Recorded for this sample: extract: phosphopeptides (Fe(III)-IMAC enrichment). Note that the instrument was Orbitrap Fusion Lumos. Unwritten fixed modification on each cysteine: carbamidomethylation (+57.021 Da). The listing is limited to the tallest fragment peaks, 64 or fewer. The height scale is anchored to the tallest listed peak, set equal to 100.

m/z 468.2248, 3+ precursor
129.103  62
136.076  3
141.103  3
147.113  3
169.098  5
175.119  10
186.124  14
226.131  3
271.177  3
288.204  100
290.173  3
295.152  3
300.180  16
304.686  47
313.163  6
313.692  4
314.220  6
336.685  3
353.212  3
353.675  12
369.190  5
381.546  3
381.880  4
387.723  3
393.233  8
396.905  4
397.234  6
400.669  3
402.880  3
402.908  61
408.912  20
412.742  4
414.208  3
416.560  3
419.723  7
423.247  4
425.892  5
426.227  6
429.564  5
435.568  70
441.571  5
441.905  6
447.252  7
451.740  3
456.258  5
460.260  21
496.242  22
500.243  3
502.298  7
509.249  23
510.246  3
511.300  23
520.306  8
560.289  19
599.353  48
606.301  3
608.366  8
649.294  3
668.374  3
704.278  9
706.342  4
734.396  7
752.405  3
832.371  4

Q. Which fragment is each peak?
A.
  169.098 b_2-NH3
  175.119 y_1
  186.124 b_2
  271.177 y_2-NH3
  288.204 y_2
  300.180 y_5++
  314.220 b_3
  353.675 b_6-H3PO4++
  412.742 y_7-H3PO4++
  435.568 p-H3PO4+++
  451.740 b_8-H3PO4++
  496.242 y_8-H3PO4++
  502.298 y_4
  509.249 b_9-H3PO4++
  560.289 y_9-H3PO4++
  599.353 y_5
  668.374 y_6-H3PO4
  706.342 b_6-H3PO4

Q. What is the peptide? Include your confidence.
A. GKKS[+79.9663]RS[+79.9663]PVDLR
ID confidence: very strong, 99%
Alternatives: none found